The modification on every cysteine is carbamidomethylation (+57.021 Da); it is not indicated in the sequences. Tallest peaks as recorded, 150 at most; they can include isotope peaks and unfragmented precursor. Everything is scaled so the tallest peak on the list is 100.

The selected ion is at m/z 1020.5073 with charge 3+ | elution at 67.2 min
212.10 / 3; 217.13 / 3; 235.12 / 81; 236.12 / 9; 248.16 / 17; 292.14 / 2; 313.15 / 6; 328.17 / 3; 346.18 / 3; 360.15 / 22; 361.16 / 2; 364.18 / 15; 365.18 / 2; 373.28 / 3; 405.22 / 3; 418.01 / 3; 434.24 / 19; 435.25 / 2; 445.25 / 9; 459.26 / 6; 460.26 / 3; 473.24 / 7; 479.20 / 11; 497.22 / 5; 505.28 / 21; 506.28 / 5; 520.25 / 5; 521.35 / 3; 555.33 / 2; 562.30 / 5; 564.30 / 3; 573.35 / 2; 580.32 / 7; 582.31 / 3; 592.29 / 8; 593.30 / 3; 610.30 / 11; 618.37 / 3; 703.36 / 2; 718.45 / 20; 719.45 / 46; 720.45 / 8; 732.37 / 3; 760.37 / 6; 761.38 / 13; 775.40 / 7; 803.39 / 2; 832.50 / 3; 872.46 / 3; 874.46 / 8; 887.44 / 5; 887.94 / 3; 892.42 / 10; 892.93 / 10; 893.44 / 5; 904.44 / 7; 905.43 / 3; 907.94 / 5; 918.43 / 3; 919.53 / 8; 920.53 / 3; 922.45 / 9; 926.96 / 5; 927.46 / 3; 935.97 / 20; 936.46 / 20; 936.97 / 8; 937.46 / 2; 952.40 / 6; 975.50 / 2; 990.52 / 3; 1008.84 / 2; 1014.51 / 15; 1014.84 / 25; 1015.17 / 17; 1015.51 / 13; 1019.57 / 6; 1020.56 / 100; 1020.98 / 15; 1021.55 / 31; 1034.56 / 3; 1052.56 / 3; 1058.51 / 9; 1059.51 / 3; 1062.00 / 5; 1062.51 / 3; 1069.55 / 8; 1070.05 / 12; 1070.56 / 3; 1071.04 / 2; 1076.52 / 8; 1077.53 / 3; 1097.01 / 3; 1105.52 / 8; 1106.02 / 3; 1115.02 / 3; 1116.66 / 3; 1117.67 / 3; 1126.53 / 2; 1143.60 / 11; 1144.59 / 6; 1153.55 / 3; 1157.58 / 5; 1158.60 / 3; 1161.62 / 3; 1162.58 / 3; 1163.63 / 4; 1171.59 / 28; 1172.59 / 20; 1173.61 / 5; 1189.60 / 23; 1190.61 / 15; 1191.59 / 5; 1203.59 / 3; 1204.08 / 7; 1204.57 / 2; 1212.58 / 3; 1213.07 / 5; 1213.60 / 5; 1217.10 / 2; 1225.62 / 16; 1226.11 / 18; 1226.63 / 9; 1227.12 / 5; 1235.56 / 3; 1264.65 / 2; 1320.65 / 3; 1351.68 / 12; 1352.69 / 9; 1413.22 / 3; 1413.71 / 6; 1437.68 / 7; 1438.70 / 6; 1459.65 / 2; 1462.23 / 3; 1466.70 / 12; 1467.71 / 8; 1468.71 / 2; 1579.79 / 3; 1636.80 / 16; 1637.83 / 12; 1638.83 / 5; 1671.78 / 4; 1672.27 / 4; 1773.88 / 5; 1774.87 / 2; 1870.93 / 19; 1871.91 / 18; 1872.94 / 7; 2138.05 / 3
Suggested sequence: HPFDIPNTPGIPHGIDSTEDSITIAWTK
Confidence: firm, 99%
Mods: none
Molecular formula: C138H207N35O44
Theoretical neutral mass: 3058.5036 Da
Cleavages seen: 20 of 27
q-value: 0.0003
Protein match: Bent, isoform F (bt, D1YSG0)
Location: 6749-6776
Neutral mass: 3058.500 Da
Residues whose order the peaks leave open: H1-P2, F3-D4, P6-T8, P9-G10, I22-T23, T27-K28
Explained peaks: 212.10 [internal-PN] | 235.12 [b2] | 236.12 [b2+i] | 248.16 [y2] | 292.14 [internal-PHG] | 313.15 [internal-PNT] | 360.15 [internal-PFD] | 361.16 [internal-PFD+i] | 364.18 [b3-18] | 365.18 [b3-18+i] | 405.22 [internal-GIPH] | 434.24 [y3] | 435.25 [y3+i] | 460.26 [y8^2] | 473.24 [internal-PFDI] | 479.20 [b4-18] | 497.22 [b4] | 505.28 [y4] | 506.28 [y4+i] | 520.25 [internal-PHGID] | 582.31 [y10^2] | 592.29 [b5-18] | 593.30 [b5-18+i] | 610.30 [b5] | 618.37 [y5] | 703.36 [b13-18^2] | 732.37 [b14-17^2] | 803.39 [b7-18] | 832.50 [y7] | 887.44 [y16^2] | 887.94 [y16^2+i] | 904.44 [b8-18] | 905.43 [b8-17] | 919.53 [y8] | 920.53 [y8+i] | 922.45 [b8] | 926.96 [y17-18^2] | 927.46 [y17-18^2+i] | 935.97 [y17^2] | 1014.51 [prec-18^3] | 1014.84 [prec-18^3+i] | 1015.17 [prec-18^3+2i] | 1015.51 [prec-18^3+3i] | 1034.56 [y9] | 1058.51 [b10-18] | 1059.51 [b10-18+i] | 1062.00 [b20-18^2] | 1069.55 [y20^2] | 1070.05 [y20^2+i] | 1076.52 [b10] | 1077.53 [b10+i] | 1105.52 [b21-18^2] | 1106.02 [b21-18^2+i] | 1171.59 [b11-18] | 1172.59 [b11-18+i] | 1189.60 [b11] | 1190.61 [b11+i] | 1212.58 [b23-18^2] | 1217.10 [y23-17^2] | 1225.62 [y23^2] | 1264.65 [y11] | 1351.68 [y12] | 1352.69 [y12+i] | 1413.22 [y26^2] | 1413.71 [y26^2+i] | 1466.70 [y13] | 1467.71 [y13+i] | 1468.71 [y13+2i] | 1579.79 [y14] | 1636.80 [y15] | 1773.88 [y16] | 1870.93 [y17] | 2138.05 [y20]

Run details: The material is from Drosophila melanogaster. Recorded for this sample: material: flight muscle. Proteolysis was carried out with trypsin. The instrument in this experiment was Q Exactive HF; ions were fragmented by HCD.